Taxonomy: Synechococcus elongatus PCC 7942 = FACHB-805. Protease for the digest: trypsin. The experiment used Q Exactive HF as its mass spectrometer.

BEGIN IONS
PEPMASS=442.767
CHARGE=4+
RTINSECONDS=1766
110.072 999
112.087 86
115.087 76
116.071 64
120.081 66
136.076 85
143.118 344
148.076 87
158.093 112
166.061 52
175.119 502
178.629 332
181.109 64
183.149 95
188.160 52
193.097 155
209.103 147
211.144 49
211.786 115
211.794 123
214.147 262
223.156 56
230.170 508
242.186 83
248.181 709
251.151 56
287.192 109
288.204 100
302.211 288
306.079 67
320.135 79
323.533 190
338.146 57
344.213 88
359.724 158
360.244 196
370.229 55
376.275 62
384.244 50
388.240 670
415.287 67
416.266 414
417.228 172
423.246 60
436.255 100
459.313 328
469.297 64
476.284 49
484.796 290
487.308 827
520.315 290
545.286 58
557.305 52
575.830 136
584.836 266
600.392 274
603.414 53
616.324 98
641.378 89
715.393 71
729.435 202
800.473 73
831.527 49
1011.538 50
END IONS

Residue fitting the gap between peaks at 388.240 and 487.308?
A gap of 99.068 fits valine (V), residue mass 99.068.

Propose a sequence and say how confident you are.
(+229.16)-GTVIEAHLDK(+229.16)AR
Reliability: 99%
Next best: none found

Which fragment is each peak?
110.07 = Imm-H | 112.09 = Imm-R-NH3 | 158.09 = y1-NH3 | 175.12 = y1 | 181.11 = int AH-CO | 209.10 = int AH | 223.16 = int HL-CO | 230.17 = intact tag | 251.15 = int HL | 287.19 = b1 | 302.21 = y3^2+ | 320.14 = int EAH-H2O | 323.53 = y6^3+ | 338.15 = int EAH | 359.72 = y4^2+ | 360.24 = a2 | 370.23 = b2-H2O | 388.24 = b2 | 416.27 = y5^2+ | 459.31 = a3 | 469.30 = b3-H2O | 476.28 = y6-NH3^2+ | 484.80 = y6^2+ | 487.31 = b3 | 520.32 = y7^2+ | 575.83 = y8-H2O^2+ | 584.84 = y8^2+ | 600.39 = b4 | 603.41 = y3 | 641.38 = y9^2+ | 729.44 = b5 | 800.47 = b6 | 831.53 = y5

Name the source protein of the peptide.
Translation initiation factor IF-2 (infB, Q31LL9), residues 704 to 715 (other genes whose proteins hold it: 1).